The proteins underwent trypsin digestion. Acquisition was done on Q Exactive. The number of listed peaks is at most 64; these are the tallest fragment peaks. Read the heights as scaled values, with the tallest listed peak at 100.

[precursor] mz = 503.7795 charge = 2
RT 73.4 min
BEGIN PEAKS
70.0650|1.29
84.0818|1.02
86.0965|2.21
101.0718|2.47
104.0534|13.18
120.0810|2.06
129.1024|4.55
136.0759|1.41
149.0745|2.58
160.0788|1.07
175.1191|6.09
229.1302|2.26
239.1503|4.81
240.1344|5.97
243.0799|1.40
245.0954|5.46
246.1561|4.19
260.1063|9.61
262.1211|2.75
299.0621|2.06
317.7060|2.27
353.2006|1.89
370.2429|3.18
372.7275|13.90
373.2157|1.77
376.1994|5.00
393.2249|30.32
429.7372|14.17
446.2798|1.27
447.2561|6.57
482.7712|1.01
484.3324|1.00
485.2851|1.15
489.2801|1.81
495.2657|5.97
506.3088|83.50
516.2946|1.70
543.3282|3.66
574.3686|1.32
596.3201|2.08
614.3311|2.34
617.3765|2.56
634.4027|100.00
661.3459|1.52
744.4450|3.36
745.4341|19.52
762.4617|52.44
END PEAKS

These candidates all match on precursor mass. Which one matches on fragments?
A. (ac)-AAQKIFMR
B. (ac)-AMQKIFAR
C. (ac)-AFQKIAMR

B
The matched b and y ions number 2 for A, 10 for B and 2 for C.

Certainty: high
Annotated peaks: 175.1191 = y1, 246.1561 = y2, 393.2249 = y3, 506.3088 = y4, 634.4027 = y5, 317.7060 = y5²⁺, 762.4617 = y6, 447.2561 = y7²⁺, 245.0954 = b2, 614.3311 = b5, 229.1302 = y2-NH3, 376.1994 = y3-NH3, 489.2801 = y4-NH3, 617.3765 = y5-NH3, 745.4341 = y6-NH3, 596.3201 = b5-H2O, 495.2657 = prec-NH3²⁺, 260.1063 = internal MQ, 370.2429 = internal QKI, 84.0818 = immonium K-NH3, 86.0965 = immonium L/I, 101.0718 = immonium Q, 104.0534 = immonium M, 120.0810 = immonium F